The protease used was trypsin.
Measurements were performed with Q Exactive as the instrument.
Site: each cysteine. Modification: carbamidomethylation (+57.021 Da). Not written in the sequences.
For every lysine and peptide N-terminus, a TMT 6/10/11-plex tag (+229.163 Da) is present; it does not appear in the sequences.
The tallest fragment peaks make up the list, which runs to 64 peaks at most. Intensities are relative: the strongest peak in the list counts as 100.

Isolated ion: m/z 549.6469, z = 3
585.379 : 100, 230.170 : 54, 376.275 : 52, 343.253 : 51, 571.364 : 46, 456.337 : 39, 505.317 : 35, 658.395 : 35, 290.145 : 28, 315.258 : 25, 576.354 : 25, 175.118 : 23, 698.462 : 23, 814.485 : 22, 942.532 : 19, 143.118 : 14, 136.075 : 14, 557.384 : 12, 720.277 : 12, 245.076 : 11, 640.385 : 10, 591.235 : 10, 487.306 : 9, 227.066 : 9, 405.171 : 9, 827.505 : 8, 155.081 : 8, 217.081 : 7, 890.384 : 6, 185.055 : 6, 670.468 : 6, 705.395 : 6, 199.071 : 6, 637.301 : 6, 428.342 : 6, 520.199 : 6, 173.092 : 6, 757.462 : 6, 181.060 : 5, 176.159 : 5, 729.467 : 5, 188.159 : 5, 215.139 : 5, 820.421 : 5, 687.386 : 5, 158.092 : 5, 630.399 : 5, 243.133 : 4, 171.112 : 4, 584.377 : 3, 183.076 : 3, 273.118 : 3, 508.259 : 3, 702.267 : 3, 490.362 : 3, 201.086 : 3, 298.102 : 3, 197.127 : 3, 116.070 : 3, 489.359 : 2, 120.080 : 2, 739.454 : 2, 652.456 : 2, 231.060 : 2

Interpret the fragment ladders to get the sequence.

Precursor m/z = 549.6469, charge = 3+, neutral mass = 1645.919 Da.

y series, reading in from the C-terminus, initial value water plus a proton (19.018):
y1 376.275: +357.257 = K(+229.16)
y2 505.317: +129.042 = E
y3 576.354: +71.037 = A
y4 705.395: +129.041 = E
y5 820.421: +115.026 = D
What remains between the final y ion and the whole peptide (MH+)? 826.51 = a gap that this step does not resolve

b ladder from the N-terminus, baseline proton = 1.007:
b1 343.253: +342.246 = L/I with the terminal +229.16
b2 456.337: +113.084 = L/I
b3 585.379: +129.042 = E
b4 698.462: +113.083 = L/I
b5 827.505: +129.043 = E
b6 942.532: +115.027 = D

Match: IIEIEDEAEK, calculated mass 1645.918 Da. Caveat: nothing in these steps tells L from I.

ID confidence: high, 99%
Identified fragments: 173.092 is internal EA-CO, 183.076 is internal EA-H2O, 201.086 is internal EA, 215.139 is internal IE-CO, 217.081 is internal ED-CO, 227.066 is internal ED-H2O, 230.170 is cleaved tag, 243.133 is internal IE, 245.076 is internal ED, 315.258 is a1, 343.253 is b1, 376.275 is y1, 428.342 is a2, 456.337 is b2, 487.306 is y2-H2O, 505.317 is y2, 557.384 is a3, 576.354 is y3, 585.379 is b3, 670.468 is a4, 687.386 is y4-H2O, 698.462 is b4, 705.395 is y4, 820.421 is y5, 827.505 is b5, 942.532 is b6
Likely interfering peptide: ILDSVGIEADDDR (3+, m/z 549.62): 175.118 is y1, 290.145 is y2, 405.171 is y3, 520.199 is y4, 571.364 is b3, 591.235 is y5, 658.395 is b4, 720.277 is y6, 757.462 is b5, 814.485 is b6, 890.384 is y8